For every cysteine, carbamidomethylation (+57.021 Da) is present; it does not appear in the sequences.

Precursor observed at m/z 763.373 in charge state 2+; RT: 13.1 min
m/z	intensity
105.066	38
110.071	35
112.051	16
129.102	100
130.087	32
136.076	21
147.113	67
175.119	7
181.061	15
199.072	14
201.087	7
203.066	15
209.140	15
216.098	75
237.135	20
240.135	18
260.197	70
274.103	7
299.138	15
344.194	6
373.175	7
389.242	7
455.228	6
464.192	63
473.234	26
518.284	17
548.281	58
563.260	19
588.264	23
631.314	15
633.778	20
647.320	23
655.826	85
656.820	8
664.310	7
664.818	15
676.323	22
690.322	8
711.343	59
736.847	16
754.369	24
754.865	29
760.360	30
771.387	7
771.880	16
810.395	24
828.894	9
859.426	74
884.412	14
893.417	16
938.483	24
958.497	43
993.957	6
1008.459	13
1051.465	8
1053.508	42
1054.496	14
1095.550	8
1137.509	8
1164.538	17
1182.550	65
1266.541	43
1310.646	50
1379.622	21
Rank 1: SQKEDKYEEEIK
Posterior probability: 99%
Runners-up: none close
Calculated monoisotopic mass: 1524.7308 Da
Share of listed intensity explained: 60%
Precursor neutral mass: 1524.731 Da
Order not shown by the fragments: S1-Q2
Assigned peaks:
105.066	38	?
110.071	35	?
112.051	16	?
129.102	100	y1-H2O
130.087	32	y1-NH3
136.076	21	immonium Y
147.113	67	y1
175.119	7	?
181.061	15	?
199.072	14	b2-NH3
201.087	7	?
203.066	15	?
209.140	15	?
216.098	75	b2
237.135	20	?
240.135	18	?
260.197	70	y2
274.103	7	?
299.138	15	?
344.194	6	b3
373.175	7	?
389.242	7	y3
455.228	6	b4-H2O
464.192	63	?
473.234	26	b4
518.284	17	y4
548.281	58	?
563.260	19	?
588.264	23	b5
631.314	15	?
633.778	20	b10^2+
647.320	23	y5
655.826	85	y10^2+
656.820	8	?
664.310	7	?
664.818	15	?
676.323	22	?
690.322	8	b11^2+
711.343	59	y11-NH3^2+
736.847	16	?
754.369	24	prec-H2O^2+
754.865	29	prec-NH3^2+
760.360	30	?
771.387	7	?
771.880	16	?
810.395	24	y6
828.894	9	?
859.426	74	?
884.412	14	?
893.417	16	?
938.483	24	y7
958.497	43	?
993.957	6	?
1008.459	13	b8
1051.465	8	?
1053.508	42	y8
1054.496	14	?
1095.550	8	?
1137.509	8	b9
1164.538	17	y9-H2O
1182.550	65	y9
1266.541	43	b10
1310.646	50	y10
1379.622	21	b11

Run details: The sample originates from Homo sapiens. Recorded for this sample: run type: fraction series; strain: Hep3B; material: cells; health: hepatocellular carcinoma; method: Q Exactive, data-dependent LC-MS/MS; fraction: fraction 2. Tandem mass spectra were obtained by HCD.